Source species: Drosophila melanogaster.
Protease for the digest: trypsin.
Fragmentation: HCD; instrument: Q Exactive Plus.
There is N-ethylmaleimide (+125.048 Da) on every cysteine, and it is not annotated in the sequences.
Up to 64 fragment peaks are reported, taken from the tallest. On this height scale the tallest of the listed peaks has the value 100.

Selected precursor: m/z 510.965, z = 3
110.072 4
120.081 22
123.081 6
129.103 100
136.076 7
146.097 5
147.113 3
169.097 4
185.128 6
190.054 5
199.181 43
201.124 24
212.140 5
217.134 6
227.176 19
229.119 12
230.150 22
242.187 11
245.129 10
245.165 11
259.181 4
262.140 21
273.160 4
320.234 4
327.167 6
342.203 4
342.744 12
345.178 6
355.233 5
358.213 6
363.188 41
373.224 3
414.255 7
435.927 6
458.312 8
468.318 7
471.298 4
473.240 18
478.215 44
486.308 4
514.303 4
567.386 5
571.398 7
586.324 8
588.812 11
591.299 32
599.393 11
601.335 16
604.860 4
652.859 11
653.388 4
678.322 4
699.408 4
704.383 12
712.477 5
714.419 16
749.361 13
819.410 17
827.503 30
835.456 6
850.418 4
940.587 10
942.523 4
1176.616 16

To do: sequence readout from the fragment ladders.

Precursor neutral mass is 1529.873 Da (m/z 510.965, charge state 3+).

From the C-terminus, the y series, with water plus one proton (19.018) as its origin:
y2 262.140: +243.122 = a gap, perhaps D + K, or R + S
y3 363.188: +101.048 = T
y4 478.215: +115.027 = D
y5 591.299: +113.084 = L/I
y6 704.383: +113.084 = L/I
y7 819.410: +115.027 = D
y ion 1176.616: +357.206 = unidentified residues
From the last y ion to the intact peptide (MH+): 354.26 = unidentified residues

b series | from N-terminus | start H+ (1.007):
b2 227.176: +226.169 = a gap consistent with L/I + L/I
b ion 599.393: +372.217 = unidentified residues
b ion 712.477: +113.084 = L/I
b ion 827.503: +115.026 = D
b ion 940.587: +113.084 = L/I

From b 227.176, y 1176.616 and the neutral mass: 128.10 = K
From b 599.393, y 1176.616 and the neutral mass: 244.12 = a gap, perhaps F + P, or L/I + M

Result: [226.169]K[244.12]LDLLDT[243.122], incomplete where a mass is shown. Mass does not tell L from I, so L stands for either.

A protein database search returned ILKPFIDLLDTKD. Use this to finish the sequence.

226.169 = IL (calculated 226.168)
244.12 = PF (calculated 244.121)
243.122 = KD (calculated 243.122)
Total: 1529.870 Da calculated, 1529.873 Da from the precursor.

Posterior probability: 0.99
Interpreted peaks:
Imm-F: 120.081
a2: 199.181
internal ID-CO: 201.124
internal TK-H2O: 212.140
internal PF-CO: 217.134
b2: 227.176
internal ID: 229.119
internal TK: 230.150
internal LK: 242.187
internal PF: 245.129
y2: 262.140
internal IDL: 342.203
y3-H2O: 345.178
internal PFI: 358.213
y3: 363.188
internal KPF: 373.224
b7²⁺: 414.255
internal PFID: 473.240
y4: 478.215
internal LKPF: 486.308
a5: 571.398
internal PFIDL: 586.324
y10²⁺: 588.812
y5: 591.299
b5: 599.393
y11²⁺: 652.859
internal PFIDLL: 699.408
y6: 704.383
b6: 712.477
y7: 819.410
b7: 827.503
b8: 940.587
y10: 1176.616